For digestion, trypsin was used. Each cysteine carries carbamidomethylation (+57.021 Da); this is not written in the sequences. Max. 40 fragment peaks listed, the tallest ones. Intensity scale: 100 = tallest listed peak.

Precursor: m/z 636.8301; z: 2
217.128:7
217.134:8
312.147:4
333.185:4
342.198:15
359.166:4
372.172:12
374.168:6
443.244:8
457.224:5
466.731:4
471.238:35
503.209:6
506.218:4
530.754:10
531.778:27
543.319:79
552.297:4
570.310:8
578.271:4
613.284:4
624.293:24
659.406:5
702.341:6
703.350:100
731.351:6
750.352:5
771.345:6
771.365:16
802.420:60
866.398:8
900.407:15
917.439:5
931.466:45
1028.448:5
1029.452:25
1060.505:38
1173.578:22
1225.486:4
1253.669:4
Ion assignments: 333.19 y3, 342.20 b3, 372.17 int. LEE, 443.24 a4, 457.22 y8-18(2+), 471.24 b4, 530.75 y9(2+), 543.32 y5, 552.30 b5-18, 570.31 b5, 703.35 y6, 802.42 y7, 931.47 y8, 1060.51 y9, 1173.58 y10
Suggested sequence: VLEEVCPLSAR (confidence 0.99)
Mods: only the fixed ones
Calculated mass: 1271.6544 Da
Cleavages seen: 7 of 10
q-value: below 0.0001
Residues the ladder does not order: P7-L8, S9-R11